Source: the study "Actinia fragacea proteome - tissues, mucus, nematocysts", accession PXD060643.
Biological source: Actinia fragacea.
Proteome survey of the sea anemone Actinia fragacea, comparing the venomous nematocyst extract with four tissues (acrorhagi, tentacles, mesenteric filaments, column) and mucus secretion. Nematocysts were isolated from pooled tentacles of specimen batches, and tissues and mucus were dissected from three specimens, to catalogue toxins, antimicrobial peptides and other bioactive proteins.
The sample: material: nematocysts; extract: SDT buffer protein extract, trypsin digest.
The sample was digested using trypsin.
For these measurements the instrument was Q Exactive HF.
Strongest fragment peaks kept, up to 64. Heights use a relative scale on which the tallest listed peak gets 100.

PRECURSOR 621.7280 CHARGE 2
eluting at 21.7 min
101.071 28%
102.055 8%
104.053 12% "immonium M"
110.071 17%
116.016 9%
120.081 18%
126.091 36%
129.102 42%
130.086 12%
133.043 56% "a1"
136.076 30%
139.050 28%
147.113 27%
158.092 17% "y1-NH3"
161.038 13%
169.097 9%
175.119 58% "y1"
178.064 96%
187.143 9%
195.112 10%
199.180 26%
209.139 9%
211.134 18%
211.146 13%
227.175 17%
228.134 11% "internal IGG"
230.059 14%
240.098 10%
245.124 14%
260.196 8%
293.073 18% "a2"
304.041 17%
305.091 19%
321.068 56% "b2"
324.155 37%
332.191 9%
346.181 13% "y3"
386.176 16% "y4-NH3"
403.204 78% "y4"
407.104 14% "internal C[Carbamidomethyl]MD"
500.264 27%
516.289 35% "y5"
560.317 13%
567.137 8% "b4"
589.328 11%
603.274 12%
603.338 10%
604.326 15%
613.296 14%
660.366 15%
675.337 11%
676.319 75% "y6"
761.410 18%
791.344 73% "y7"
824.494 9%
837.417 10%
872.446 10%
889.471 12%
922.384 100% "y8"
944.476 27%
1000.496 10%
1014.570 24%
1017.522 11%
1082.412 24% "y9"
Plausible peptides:
#1 C[Carbamidomethyl]C[Carbamidomethyl]MDC[Carbamidomethyl]IGGNR 99%
Modified residues: carbamidomethylation on C1, carbamidomethylation on C2 and carbamidomethylation on C5 | Matched intensity: 44% | Cleavages seen: 8 of 9 | Stretches of unproven order: G8-N9